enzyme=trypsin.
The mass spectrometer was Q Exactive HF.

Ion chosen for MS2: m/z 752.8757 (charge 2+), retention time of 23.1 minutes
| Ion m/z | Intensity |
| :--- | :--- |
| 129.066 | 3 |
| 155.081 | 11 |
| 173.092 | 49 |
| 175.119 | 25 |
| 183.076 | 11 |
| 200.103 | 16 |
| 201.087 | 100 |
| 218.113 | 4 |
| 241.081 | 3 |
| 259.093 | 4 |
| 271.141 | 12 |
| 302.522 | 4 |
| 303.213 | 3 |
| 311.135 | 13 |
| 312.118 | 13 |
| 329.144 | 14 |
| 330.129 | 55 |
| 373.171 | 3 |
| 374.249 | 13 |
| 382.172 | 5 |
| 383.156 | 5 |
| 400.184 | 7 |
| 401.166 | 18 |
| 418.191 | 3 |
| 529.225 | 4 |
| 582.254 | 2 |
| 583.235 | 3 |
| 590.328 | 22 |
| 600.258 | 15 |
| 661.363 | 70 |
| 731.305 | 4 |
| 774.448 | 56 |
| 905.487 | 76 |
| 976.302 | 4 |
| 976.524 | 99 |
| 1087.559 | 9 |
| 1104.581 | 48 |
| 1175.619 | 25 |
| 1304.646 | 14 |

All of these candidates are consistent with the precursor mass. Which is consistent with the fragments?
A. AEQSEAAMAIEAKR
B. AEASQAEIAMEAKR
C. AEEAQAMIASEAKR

C (AEEAQAMIASEAKR). Ion matches (b and y): 6 for A, 5 for B and 16 for C.

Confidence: 99%
Annotated peaks: 201.087: b2; 976.524: y9; 905.487: y8; 661.363: y6; 774.448: y7; 330.129: b3; 173.092: a2; 1104.581: y10; 1175.619: y11; 175.119: y1; 590.328: y5; 401.166: b4; 200.103: int. AQ; 600.258: b6; 329.144: int. EAQ; 374.249: y3; 312.118: b3-H2O; 311.135: int. EAQ-H2O; 271.141: int. AQA; 183.076: b2-H2O; 1087.559: y10-NH3; 400.184: int. EAQA; 383.156: b4-H2O; 259.093: int. EE; 529.225: b5; 731.305: b7; 303.213: y2; 373.171: a4; 583.235: b6-NH3; 241.081: int. EE-H2O; 582.254: b6-H2O